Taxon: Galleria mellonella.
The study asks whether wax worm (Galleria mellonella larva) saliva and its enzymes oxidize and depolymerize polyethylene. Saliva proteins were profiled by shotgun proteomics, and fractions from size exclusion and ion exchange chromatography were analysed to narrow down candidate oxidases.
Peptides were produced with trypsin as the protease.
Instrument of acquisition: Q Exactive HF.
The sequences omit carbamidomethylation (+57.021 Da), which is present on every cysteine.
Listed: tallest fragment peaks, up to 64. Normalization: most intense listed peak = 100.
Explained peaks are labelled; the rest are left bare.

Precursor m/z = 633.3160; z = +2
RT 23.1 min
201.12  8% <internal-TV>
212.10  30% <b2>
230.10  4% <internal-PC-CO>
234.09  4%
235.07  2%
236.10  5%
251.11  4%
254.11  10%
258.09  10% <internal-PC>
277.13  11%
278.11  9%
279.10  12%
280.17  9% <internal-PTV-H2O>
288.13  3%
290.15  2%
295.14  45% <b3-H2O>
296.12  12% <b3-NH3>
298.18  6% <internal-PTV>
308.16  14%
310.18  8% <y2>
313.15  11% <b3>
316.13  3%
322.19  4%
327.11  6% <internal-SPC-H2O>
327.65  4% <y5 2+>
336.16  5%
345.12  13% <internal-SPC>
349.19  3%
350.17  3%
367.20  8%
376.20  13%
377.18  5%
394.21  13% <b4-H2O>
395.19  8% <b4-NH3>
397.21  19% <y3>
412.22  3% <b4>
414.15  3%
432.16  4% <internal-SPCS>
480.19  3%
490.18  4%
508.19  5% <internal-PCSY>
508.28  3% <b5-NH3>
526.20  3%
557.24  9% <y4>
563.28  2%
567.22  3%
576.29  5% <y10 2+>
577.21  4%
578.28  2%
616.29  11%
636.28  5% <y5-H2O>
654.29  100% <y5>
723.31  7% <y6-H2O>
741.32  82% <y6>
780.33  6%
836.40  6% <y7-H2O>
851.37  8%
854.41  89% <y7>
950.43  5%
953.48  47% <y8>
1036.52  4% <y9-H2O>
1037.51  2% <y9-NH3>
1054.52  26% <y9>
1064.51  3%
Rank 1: NPTVLSPCSYK - 99%
Mods: only the fixed ones
Error: +4.2 ppm
Cleavages seen: 9 of 10
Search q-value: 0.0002
Protein match: Uncharacterized protein LOC113523409 (LOC113523409, A0ABM3N6Z2)
Precursor neutral mass: 1264.617 Da
Order not shown by the fragments: Y10-K11